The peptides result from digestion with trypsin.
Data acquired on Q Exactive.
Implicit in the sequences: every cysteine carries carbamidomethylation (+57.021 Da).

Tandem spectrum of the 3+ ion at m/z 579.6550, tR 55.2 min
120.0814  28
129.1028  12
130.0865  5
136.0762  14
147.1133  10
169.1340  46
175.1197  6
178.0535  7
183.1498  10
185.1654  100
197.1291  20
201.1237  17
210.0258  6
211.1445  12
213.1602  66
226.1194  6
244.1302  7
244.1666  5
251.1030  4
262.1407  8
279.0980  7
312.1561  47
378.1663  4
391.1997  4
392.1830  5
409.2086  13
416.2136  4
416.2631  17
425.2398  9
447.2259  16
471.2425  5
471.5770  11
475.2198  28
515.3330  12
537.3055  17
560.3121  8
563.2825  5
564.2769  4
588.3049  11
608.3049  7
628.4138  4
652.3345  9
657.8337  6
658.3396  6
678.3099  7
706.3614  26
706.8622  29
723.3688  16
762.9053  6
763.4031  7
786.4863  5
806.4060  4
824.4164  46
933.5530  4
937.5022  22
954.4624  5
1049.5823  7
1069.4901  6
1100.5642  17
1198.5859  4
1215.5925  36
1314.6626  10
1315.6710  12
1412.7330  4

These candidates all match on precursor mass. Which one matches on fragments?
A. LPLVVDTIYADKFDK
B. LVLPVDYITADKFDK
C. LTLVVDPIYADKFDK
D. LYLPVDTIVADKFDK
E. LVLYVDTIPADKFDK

LVLPVDYITADKFDK, option B. For the b and y ions, the match counts are 12 for A, 16 for B, 6 for C, 6 for D and 9 for E.

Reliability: secure
Peak labels:
y1: 147.11
y2: 262.14
y3: 409.21
y4: 537.31
y5: 652.33
y6: 723.37
y7: 824.42
y8: 937.50
y9: 1100.56
y10: 1215.59
y10^2+: 608.30
y11: 1314.66
y11^2+: 657.83
y12^2+: 706.36
y12^3+: 471.24
y13^2+: 762.91
b2: 213.16
y1-H2O: 129.10
y1-NH3: 130.09
y2-H2O: 244.13
y3-H2O: 391.20
y3-NH3: 392.18
y7-H2O: 806.41
a2: 185.17
int. PV-CO: 169.13
int. LP-CO: 183.15
int. PV: 197.13
int. LP: 211.14
int. DY-CO: 251.10
int. DY: 279.10
int. PVD: 312.16
int. VDY: 378.17
int. TADK: 416.21
int. LPVD: 425.24
int. PVDY: 475.22
int. PVDYI: 588.30
imm F: 120.08
imm Y: 136.08
y11^2+ 13C: 658.34
y12^2+ 13C: 706.86
y13^2+ 13C: 763.40
y11 13C: 1315.67